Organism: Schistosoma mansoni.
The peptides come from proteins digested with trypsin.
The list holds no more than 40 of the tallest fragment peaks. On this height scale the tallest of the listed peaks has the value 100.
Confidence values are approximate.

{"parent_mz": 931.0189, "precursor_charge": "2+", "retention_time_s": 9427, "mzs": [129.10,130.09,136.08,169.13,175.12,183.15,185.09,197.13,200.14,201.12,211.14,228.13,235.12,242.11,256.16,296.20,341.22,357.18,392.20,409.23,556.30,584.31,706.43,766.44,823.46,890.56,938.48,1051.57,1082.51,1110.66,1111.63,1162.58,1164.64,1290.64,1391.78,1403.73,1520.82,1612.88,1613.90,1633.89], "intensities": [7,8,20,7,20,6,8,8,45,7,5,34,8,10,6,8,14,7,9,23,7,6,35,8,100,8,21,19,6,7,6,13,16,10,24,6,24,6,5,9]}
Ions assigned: y1 +R 175.12 | y3 +PH 409.23 | y4 +F 556.30 | y6 +PL 766.44 | y7 +G 823.46 | y8 +D 938.48 | y9 +L 1051.57 | y10 +I 1164.64 | y13 +GGI 1391.78 | y14 +E 1520.82 | y15 +I 1633.89 | b2 +NI 228.13 | b3 +I 341.22 | b6 +EGG 584.31 | y3-17 392.20 | a2 200.14 | internal PL-28 183.15 | internal PL 211.14 | internal PH 235.12 | internal IEGG 357.18
Best match: NIIEGGIILDGPLFPHR
Confidence: 0.99
Molecular formula: C86H137N23O23
Theoretical neutral mass: 1860.0258 Da
Precursor error: -1.4 ppm
Backbone bonds with an ion: 12 of 16
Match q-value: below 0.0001
Protein: Beta-hexosaminidase (G4VHP9)
Position in protein: 152-168
Protein's organism: Schistosoma mansoni
Measured neutral mass: 1860.023 Da
Residues the ladder does not order: N1-I2, P12-L13, P15-H16